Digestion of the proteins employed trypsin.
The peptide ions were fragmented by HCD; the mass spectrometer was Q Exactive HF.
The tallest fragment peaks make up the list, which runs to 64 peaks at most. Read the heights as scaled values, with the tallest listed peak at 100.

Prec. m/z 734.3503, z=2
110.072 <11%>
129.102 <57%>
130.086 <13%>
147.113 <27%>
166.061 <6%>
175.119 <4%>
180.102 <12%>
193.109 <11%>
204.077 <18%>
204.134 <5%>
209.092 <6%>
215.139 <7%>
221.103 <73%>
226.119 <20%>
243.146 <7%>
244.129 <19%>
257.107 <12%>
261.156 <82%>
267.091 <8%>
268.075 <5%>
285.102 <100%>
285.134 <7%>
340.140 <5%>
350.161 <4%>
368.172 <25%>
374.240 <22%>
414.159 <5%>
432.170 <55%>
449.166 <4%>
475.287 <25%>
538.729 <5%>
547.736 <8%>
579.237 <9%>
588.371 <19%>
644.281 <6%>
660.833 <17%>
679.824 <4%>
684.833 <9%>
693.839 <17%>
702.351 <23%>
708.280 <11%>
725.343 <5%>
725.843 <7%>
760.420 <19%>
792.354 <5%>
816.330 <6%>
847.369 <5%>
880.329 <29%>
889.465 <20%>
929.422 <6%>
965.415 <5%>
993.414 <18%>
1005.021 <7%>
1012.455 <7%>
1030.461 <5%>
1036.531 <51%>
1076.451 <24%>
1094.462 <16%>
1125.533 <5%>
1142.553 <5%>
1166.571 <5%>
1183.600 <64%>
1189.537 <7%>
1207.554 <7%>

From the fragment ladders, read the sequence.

Precursor neutral mass is 1466.686 Da (m/z 734.3503, charge state 2+).

The y ladder begins at 19.018 (water plus a proton) and is read from the C-terminus:
y1 147.113: +128.095 = K
y2 261.156: +114.043 = N
y3 374.240: +113.084 = L/I
y4 475.287: +101.047 = T
y5 588.371: +113.084 = L/I
y7 760.420: +172.049 = a mass that would fit D + G
y8 889.465: +129.045 = E
y9 1036.531: +147.066 = F
y10 1183.600: +147.069 = F
Step from the final y ion to the whole peptide (MH+): 284.09 = a mass that would fit H + M(+15.99)

With a proton (1.007) as the starting point, the b ladder from the N-terminus reads:
b2 285.102: +284.095 = a mass that would fit H + M(+15.99)
b3 432.170: +147.068 = F
b4 579.237: +147.067 = F
b5 708.280: +129.043 = E
b7 880.329: +172.049 = a mass that would fit D + G
b8 993.414: +113.085 = L/I
b9 1094.462: +101.048 = T
b10 1207.554: +113.092 = L/I
Subtracting water and the last b ion from MH+: 242.13 = a mass that would fit E + L/I, or K + N

Reading, N- to C-terminus: [284.095]FFE[172.049]LTLNK (unresolved stretches are given as masses). Any L could be I.

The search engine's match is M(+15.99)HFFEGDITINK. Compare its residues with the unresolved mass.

The gap of 284.095 is M(+15.99)H, calculated 284.094.
The gap of 172.049 is GD, calculated 172.048.
The peptide's calculated mass is 1466.686 Da.

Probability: 99%
Peak assignments: y1 (147.113), y2 (261.156), y3 (374.240), y4 (475.287), y5 (588.371), y7 (760.420), y8 (889.465), y9 (1036.531), y10 (1183.600), y11²⁺ (660.833), b2 (285.102), b3 (432.170), b4 (579.237), b5 (708.280), b7 (880.329), b8 (993.414), b9 (1094.462), b9²⁺ (547.736), b10 (1207.554), y1-H2O (129.102), y1-NH3 (130.086), y2-H2O (243.146), y2-NH3 (244.129), y10-NH3 (1166.571), b2-CH4SO (221.103), b2-H2O (267.091), b3-CH4SO (368.172), b3-H2O (414.159), b5-CH4SO (644.281), b7-CH4SO (816.330), b8-CH4SO (929.422), b9-CH4SO (1030.461), b9-H2O (1076.451), b9-H2O²⁺ (538.729), b10-H2O (1189.537), a2 (257.107), a8 (965.415), precursor-CH4SO²⁺ (702.351), precursor-H2O²⁺ (725.343), precursor-NH3²⁺ (725.843), internal IT (215.139), internal HF (285.134), internal FEGD (449.166), immonium H (110.072)